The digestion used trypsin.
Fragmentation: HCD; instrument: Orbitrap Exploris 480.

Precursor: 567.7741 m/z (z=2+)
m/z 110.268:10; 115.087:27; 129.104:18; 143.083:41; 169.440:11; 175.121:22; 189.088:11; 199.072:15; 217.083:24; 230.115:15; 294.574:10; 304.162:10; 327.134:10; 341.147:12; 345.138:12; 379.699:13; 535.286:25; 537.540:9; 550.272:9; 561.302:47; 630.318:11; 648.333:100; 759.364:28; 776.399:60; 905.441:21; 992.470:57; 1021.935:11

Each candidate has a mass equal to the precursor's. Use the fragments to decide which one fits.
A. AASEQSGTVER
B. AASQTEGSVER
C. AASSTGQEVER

Option A, AASEQSGTVER.

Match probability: 0.99
Matched peaks:
115.087 → a2
143.083 → b2
175.121 → y1
189.088 → internal SE-CO
199.072 → internal SE-H2O
217.083 → internal SE
230.115 → b3
304.162 → y2
341.147 → b4-H2O
379.699 → y7-H2O++
561.302 → y5
630.318 → y6-H2O
648.333 → y6
759.364 → y7-NH3
776.399 → y7
905.441 → y8
992.470 → y9